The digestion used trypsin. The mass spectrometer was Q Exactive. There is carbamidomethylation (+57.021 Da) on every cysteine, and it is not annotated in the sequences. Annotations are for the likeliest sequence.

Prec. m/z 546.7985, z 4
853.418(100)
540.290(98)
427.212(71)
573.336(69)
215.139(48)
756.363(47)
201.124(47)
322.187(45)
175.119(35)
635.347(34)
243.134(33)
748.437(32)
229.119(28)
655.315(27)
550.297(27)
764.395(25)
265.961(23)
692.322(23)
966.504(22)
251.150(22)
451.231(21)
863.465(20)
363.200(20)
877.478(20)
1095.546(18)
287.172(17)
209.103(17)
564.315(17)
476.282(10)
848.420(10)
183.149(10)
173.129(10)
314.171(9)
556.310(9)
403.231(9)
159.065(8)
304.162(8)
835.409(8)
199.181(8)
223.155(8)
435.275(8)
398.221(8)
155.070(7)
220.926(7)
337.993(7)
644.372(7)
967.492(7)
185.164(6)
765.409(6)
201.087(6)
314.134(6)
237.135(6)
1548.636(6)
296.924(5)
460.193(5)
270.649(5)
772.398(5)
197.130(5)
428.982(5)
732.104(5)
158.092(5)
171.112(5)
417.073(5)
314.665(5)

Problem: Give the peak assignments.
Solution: {"158.092": "y1-NH3", "175.119": "y1", "201.087": "int(AE)", "201.124": "a2", "209.103": "int(AH)", "215.139": "int(EI-CO)", "223.155": "int(HI-CO)", "229.119": "b2", "237.135": "int(HV)", "243.134": "int(EI)", "251.150": "int(HI)", "270.649": "y4++", "304.162": "y2", "314.134": "int(PTD)", "314.171": "int(EIA)", "322.187": "int(IAH)", "403.231": "y3", "427.212": "y7++", "435.275": "int(IAHI)", "451.231": "int(EIAH)", "540.290": "y4", "550.297": "b5", "655.315": "y5", "756.363": "y6", "835.409": "y7-H2O", "853.418": "y7", "863.465": "b8", "966.504": "y8", "1095.546": "y9"}

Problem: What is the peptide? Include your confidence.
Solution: {"VEIAHIAELIELPTDHVER": "99%"}

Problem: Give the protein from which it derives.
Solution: PCI domain-containing protein (C6TGF3), residues 344 to 362 (other genes whose proteins hold it: 3).

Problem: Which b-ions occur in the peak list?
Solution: b2, b5 and b8.